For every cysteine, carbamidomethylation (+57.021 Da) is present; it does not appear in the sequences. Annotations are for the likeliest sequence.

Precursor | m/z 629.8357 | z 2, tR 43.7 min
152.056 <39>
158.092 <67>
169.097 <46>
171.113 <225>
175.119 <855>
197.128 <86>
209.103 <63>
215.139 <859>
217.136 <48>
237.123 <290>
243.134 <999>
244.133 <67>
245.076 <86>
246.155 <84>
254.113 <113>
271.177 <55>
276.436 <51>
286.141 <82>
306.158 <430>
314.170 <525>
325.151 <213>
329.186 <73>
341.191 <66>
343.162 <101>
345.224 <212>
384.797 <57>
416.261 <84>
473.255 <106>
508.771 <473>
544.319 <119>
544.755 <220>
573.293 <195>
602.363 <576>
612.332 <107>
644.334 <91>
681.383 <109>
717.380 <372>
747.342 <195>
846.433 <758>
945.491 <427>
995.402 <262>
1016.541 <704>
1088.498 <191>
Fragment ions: 158.092 is y1-NH3, 175.119 is y1, 215.139 is a2, 243.134 is b2, 245.076 is internal ED, 314.170 is b3, 345.224 is y3, 473.255 is y8(2+), 508.771 is y9(2+), 573.293 is y10(2+), 602.363 is y5, 717.380 is y6, 846.433 is y7, 945.491 is y8, 1016.541 is y9
Putative IDs:
1) LEAVEDKEAVR (0.99)
Chemical formula: C53H91N15O20
Theoretical neutral mass: 1257.6565 Da
Share of listed intensity explained: 67%
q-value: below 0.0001
Protein match: COQ9 C-terminal domain-containing protein (SPO0230, Q5LX28)
Position in protein: 93-103
Organism: Ruegeria pomeroyi
Probably co-isolated: AVDEYHQQLR [z=2] - 171.113 is b2, 286.141 is b3, 416.261 is y3, 544.319 is y4, 681.383 is y5

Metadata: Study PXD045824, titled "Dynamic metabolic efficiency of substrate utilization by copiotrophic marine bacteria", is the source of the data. Species in the dataset: Alteromonas macleodii and Ruegeria pomeroyi DSS-3. Sample details: strain: DSS-3; material: cells; medium: acetate. Proteins were subjected to digestion with trypsin. Instrument = Orbitrap Fusion.